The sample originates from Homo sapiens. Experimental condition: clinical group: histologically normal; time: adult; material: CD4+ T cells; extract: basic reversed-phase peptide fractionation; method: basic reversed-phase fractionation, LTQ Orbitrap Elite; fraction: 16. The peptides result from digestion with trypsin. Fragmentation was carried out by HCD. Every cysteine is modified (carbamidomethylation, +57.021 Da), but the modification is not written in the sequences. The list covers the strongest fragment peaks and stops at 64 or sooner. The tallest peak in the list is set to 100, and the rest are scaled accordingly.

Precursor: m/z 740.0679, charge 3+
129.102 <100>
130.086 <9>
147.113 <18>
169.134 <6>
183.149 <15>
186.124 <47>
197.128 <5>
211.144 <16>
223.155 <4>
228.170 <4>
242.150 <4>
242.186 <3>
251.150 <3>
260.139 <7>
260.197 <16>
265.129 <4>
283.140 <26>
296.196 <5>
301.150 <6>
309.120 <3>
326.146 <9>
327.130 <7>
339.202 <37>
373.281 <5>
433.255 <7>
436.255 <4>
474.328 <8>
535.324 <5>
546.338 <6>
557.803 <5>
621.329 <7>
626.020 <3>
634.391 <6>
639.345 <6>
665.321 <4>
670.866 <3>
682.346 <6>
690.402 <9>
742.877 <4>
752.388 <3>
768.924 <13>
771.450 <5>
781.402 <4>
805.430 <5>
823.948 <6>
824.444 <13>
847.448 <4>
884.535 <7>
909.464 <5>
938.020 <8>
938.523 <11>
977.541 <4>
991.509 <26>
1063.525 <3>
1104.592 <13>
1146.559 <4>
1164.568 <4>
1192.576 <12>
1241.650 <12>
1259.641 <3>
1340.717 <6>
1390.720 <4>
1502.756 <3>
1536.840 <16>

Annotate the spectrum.
129.102 y1-18
130.086 y1-17
147.113 y1
242.186 y2-18
260.197 y2
296.196 internal-PVV
326.146 b3-18
327.130 b3-17
339.202 internal-PLQ
373.281 y3
433.255 internal-PVVH
436.255 internal-PLQP
474.328 y4
535.324 internal-PLQPV
546.338 internal-PVVHI
557.803 b10^2+
621.329 y10^2+
634.391 internal-PLQPVV
665.321 b6-17
670.866 y11^2+
682.346 b6
690.402 y6
768.924 y13^2+
805.430 y7
823.948 y14-18^2+
824.444 y14-17^2+
938.020 y16^2+
938.523 y16^2+ isotope
977.541 b9
991.509 y8
1104.592 y9
1241.650 y10
1340.717 y11
1536.840 y13

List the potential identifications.
[+43.0058]-DGKPLQPVVHIWDSETLLK
Conf.: 99%
Lower-ranked matches: none in contention

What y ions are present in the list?
y1, y2, y3, y4, y6, y7, y8, y9, y10, y11, y13 and y16.

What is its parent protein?
Echinoderm microtubule-associated protein-like 3 (EML3, Q32P44), residues 331 to 349.